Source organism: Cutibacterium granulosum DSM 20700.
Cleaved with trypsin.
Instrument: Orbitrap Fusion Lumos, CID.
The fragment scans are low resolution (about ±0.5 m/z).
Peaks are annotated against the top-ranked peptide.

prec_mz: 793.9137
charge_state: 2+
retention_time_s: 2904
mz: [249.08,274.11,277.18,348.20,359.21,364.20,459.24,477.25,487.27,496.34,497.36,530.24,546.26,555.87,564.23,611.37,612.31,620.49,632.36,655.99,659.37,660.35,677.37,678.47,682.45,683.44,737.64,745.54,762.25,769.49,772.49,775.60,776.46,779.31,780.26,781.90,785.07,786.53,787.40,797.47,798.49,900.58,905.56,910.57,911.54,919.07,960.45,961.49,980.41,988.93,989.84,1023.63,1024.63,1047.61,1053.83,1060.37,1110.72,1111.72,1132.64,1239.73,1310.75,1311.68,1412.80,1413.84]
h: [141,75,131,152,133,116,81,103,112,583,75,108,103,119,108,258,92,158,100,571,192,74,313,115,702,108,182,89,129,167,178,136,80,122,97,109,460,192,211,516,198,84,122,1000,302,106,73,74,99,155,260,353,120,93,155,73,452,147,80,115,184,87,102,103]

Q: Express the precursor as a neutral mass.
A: The calculation (m/z − 1.00728) × 2 returns 1585.813 Da.

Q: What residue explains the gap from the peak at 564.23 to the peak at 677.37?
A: The gap amounts to 113.14; the matching residue is leucine or isoleucine (L/I) at residue mass 113.08.

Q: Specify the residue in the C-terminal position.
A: The residue is arginine (R).

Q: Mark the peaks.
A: y3 = 359.21, y4 = 496.34, y5 = 611.37, y6 = 682.45, y7 = 797.47, y8 = 910.57, y9 = 1023.63, y10 = 1110.72, y10++ = 555.87, y11 = 1239.73, y11++ = 620.49, y12 = 1310.75, y12++ = 655.99, y13++ = 737.64, b2 = 277.18, b3 = 348.20, b4 = 477.25, b5 = 564.23, b6 = 677.37, b8 = 905.56, b13 = 1412.80, b4-H2O = 459.24, b5-H2O = 546.26, b6-H2O = 659.37, b7-H2O = 772.49, parent-H2O++ = 785.07, y4 13C = 497.36, y5 13C = 612.31, b6 13C = 678.47, y6 13C = 683.44, y7 13C = 798.49, y8 13C = 911.54, y9 13C = 1024.63, y10 13C = 1111.72, y12 13C = 1311.68, b13 13C = 1413.84

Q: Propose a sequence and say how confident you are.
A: IYAESLIDADHLAR
Reliability: 99%